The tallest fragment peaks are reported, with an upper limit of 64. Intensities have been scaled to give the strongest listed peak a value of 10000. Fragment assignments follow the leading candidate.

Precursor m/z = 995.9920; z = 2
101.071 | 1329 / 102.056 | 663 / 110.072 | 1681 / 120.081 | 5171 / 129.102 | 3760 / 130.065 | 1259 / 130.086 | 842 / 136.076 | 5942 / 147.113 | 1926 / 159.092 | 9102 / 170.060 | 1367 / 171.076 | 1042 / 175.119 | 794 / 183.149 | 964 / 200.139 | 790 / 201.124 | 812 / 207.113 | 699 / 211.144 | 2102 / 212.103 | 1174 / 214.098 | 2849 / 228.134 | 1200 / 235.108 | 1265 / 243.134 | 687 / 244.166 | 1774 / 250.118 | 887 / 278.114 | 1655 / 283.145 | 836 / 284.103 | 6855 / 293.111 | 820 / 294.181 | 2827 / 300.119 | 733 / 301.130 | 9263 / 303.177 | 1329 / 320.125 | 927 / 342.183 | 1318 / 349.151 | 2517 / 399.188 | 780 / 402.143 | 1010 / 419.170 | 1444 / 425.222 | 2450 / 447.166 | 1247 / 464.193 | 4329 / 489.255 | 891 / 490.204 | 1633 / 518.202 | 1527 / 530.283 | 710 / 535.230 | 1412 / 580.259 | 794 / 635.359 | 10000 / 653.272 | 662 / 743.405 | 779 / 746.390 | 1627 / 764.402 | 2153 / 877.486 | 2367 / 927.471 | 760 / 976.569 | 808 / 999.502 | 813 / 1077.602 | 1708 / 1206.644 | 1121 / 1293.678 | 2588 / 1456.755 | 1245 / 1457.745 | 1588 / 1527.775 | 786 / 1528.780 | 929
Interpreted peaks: 102.056 [imm(E)], 120.081 [imm(F)], 129.102 [y1-H2O], 130.086 [y1-NH3], 136.076 [imm(Y)], 147.113 [y1], 159.092 [imm(W)], 183.149 [int. PL-CO], 201.124 [int. TV], 207.113 [int. YA-CO], 211.144 [int. PL], 235.108 [int. YA], 243.134 [int. IE], 250.118 [int. NY-CO], 278.114 [int. NY], 284.103 [b2-NH3], 294.181 [y2], 301.130 [b2], 342.183 [int. PLM], 349.151 [int. NYA], 425.222 [y3], 447.166 [b3-NH3], 464.193 [b3], 489.255 [int. PLMF], 518.202 [b4-NH3], 535.230 [b4], 635.359 [y5], 746.390 [y6-H2O], 764.402 [y6], 877.486 [y7], 1077.602 [y9], 1206.644 [y10], 1293.678 [y11], 1527.775 [y13], 1528.780 [y13 isotope]
Potential peptides: {"WNYAYSETVIEPLMFK": 0.99}
Modifications: none
Precursor mass error: +7.4 ppm
Matched intensity: 74%
From protein: Eukaryotic translation initiation factor 3 subunit A (eIF3a, Q9VN25)
Taxon: Drosophila melanogaster

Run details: Sampled organism(s): Drosophila melanogaster. Conditions of this sample: strain: w1118; material: ovary; genotype: wild type (control); time: 3-5 days old; treatment: Nxf3 immunoprecipitation; extract: anti-Nxf3 immunoprecipitate, on-bead trypsin digest. The digestion used trypsin. The peptide ions were fragmented by HCD; the mass spectrometer was Q Exactive HF.